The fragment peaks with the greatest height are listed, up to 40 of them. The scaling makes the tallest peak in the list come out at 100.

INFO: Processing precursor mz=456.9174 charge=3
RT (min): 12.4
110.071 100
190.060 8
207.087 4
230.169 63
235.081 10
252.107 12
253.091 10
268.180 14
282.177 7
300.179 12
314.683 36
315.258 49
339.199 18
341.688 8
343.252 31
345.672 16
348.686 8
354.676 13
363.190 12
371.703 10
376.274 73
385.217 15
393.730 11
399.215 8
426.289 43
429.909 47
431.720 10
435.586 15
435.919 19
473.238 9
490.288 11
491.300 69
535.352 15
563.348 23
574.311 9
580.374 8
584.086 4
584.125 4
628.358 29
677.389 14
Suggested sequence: [+229.1629]-IM[+15.9949]HNHDK[+229.1629]
ID confidence: 99%
Modifications: a TMT 6/10/11-plex tag on the N-terminus, oxidation on M2 and a TMT 6/10/11-plex tag on K7
Elemental formula: C53[13C]8H99N15[15N]2O16S
Precursor error: -6.0 ppm
Intensity explained: 72%
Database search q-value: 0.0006
Residues the ladder does not order: none
Fragment assignments:
- immonium H, 110.071
- cleaved tag, 230.169
- internal-HN, 252.107
- internal-HD, 253.091
- y3++, 314.683
- a1, 315.258
- b1, 343.252
- y4-NH3++, 363.190
- y4++, 371.703
- y1, 376.274
- b2-CH4SO, 426.289
- y5-NH3++, 431.720
- precursor-CH4SO+++, 435.586
- precursor-CH4SO+++ iso1, 435.919
- b2, 490.288
- y2, 491.300
- b3-CH4SO, 563.348
- y3, 628.358
- b4-CH4SO, 677.389

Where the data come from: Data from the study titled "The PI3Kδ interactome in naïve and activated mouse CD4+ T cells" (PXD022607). The sample was obtained from Mus musculus. Sample details: material: CD4+ T cell blasts; extract: streptavidin affinity purification; mixed: p110δ-AviTag vs control pull-down, unstimulated vs TCR-stimulated. The proteins had been digested by trypsin. Setup: Q Exactive Plus, HCD.